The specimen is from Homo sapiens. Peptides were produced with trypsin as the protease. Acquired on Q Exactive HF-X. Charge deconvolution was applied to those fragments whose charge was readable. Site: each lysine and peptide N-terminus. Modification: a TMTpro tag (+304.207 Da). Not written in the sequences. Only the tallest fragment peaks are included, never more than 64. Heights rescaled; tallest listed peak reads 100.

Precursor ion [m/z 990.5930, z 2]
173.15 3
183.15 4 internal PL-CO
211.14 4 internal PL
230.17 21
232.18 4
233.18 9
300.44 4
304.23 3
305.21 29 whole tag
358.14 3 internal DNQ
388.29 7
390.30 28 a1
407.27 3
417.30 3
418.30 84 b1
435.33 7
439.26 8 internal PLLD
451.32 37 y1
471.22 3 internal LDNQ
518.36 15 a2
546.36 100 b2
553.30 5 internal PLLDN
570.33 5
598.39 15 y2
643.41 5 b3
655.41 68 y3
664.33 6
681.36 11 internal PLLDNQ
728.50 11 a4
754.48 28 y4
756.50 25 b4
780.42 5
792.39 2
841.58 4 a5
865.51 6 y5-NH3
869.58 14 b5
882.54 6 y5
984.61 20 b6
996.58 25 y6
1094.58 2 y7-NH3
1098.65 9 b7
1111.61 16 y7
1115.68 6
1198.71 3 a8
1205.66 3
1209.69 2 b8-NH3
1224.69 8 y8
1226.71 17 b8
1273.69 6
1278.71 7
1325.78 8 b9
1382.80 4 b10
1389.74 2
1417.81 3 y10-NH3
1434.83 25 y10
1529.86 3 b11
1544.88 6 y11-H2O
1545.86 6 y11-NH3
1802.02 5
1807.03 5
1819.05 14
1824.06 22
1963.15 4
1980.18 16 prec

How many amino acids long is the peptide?
A total of 12 residues.

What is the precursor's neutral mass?
Evaluating 2 × (m/z − 1.00728) gives 1979.171 Da.

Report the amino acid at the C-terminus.
Lysine, symbol K.

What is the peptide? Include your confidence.
LQPLLDNQVGFK
Confidence in the match: 99%

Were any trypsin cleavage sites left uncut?
None were missed.

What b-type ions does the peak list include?
b1, b2, b3, b4, b5, b6, b7, b8, b9, b10 and b11.